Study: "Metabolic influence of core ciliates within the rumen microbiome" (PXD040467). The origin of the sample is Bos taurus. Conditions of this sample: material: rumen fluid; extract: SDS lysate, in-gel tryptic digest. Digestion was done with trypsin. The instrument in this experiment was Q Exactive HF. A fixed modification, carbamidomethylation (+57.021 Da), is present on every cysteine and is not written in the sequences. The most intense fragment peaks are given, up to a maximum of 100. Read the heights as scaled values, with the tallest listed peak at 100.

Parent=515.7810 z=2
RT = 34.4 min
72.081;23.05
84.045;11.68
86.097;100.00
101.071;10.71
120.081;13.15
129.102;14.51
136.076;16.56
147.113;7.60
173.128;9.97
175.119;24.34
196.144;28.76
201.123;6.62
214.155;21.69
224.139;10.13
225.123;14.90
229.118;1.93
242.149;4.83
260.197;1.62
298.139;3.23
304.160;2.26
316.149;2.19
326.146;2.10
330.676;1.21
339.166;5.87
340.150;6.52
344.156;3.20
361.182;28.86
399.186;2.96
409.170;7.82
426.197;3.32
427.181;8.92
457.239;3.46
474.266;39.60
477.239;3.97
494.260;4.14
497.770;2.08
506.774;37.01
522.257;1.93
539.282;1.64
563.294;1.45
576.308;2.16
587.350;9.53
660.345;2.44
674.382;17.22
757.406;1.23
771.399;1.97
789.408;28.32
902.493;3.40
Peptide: QLDSILGER
Conf.: about even, 50%
Alternatives: QLDSLLGER (about even, 50%)
I/L variants: identical fragment masses.
Precursor neutral mass: 1029.547 Da
Assigned peaks under the best match:
- 175.119: y1+
- 304.160: y2+
- 361.182: y3+
- 474.266: y4+
- 587.350: y5+
- 674.382: y6+
- 789.408: y7+
- 902.493: y8+
- 242.149: b2+
- 344.156: y3-NH3+
- 457.239: y4-NH3+
- 771.399: y7-H2O+
- 224.139: b2-H2O+
- 225.123: b2-NH3+
- 339.166: b3-H2O+
- 340.150: b3-NH3+
- 426.197: b4-H2O+
- 427.181: b4-NH3+
- 539.282: b5-H2O+
- 101.071: a1+
- 214.155: a2+
- 506.774: prec-H2O++
- 173.128: SI-CO internal
- 201.123: SI internal
- 229.118: LD internal
- 298.139: LDS-H2O internal
- 316.149: LDS internal
- 84.045: immonium E-H2O
- 86.097: immonium L/I